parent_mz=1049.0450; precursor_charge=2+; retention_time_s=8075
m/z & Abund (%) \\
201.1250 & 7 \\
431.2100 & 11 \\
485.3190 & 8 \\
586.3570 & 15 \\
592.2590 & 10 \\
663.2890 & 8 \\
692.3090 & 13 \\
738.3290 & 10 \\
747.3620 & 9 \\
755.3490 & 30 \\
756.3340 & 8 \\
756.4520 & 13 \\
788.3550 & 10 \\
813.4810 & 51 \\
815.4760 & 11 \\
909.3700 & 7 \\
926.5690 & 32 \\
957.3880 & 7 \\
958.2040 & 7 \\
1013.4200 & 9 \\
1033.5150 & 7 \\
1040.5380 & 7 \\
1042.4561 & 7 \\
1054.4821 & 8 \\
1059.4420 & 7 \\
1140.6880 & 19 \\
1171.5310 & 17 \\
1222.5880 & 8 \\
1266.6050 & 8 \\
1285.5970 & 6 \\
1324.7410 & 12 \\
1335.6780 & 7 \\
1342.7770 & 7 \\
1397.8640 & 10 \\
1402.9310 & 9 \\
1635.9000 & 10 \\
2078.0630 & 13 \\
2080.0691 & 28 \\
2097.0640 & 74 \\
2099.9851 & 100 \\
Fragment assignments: {"586.3570": "y6+", "756.4520": "y8+", "813.4810": "y9+", "926.5690": "y10+", "1140.6880": "y12+", "1342.7770": "y13+", "201.1250": "b2+", "592.2590": "b5+", "957.3880": "b7+", "1171.5310": "b9+", "1324.7410": "y13-H2O+", "1266.6050": "b10-H2O+", "1040.5380": "prec-NH3++"}
Likeliest peptide: ISFDEYW[Oxidation]TLIGGITGPIAK
Match probability: 40%
Not ruled out: none
Observed mass: 2096.075 Da

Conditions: The specimen is from Homo sapiens. Recorded for this sample: material: esophageal biopsy. Digestion was done with trypsin. The instrument was timsTOF Pro 2.